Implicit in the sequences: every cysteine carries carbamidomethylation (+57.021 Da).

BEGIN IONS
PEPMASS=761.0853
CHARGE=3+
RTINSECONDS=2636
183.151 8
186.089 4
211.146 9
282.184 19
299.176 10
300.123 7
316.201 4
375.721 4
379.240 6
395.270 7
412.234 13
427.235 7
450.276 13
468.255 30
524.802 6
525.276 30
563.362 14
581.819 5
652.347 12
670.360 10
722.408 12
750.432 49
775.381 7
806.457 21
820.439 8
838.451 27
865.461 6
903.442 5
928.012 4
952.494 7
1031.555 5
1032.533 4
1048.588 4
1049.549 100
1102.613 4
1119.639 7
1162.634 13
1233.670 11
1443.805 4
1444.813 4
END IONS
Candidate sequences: {"LGQQGSVPAPLALPSDPQLHQK": "firm"}
Mods: none | Theoretical neutral mass: 2280.2226 Da | Precursor mass error: +5.0 ppm | Explained intensity: 87% | Backbone bonds with an ion: 11 of 21 | Protein match: Autoimmune regulator (AIRE, O43918) | Position in protein: 273-294 | Taxon: Homo sapiens | Neutral mass: 2280.234 Da | Order not shown by the fragments: L1-Q3, G5-V7, P8-A9, P10-L11, P17-L19, H20-K22
Peak identities:
PL-CO internal: 183.151
GQ internal: 186.089
PL internal: 211.146
APL internal: 282.184
b3: 299.176
PSD internal: 300.123
y6^2: 375.721
PAPL internal: 379.240
PLAL internal: 395.270
y3: 412.234
b4: 427.235
PAPLA internal: 450.276
y9^2: 525.276
PAPLAL internal: 563.362
y10^2: 581.819
b7-H2O: 652.347
b7: 670.360
y13^2: 722.408
y6: 750.432
y15^2: 806.457
b9-H2O: 820.439
b9: 838.451
y7: 865.461
y18^2: 928.012
y8: 952.494
b11-NH3: 1031.555
b11: 1048.588
y9: 1049.549
y10: 1162.634
y11: 1233.670
y13: 1443.805
y13+i: 1444.813

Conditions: Organism: Homo sapiens. Proteolysis was carried out with trypsin. Fragmentation was carried out by HCD.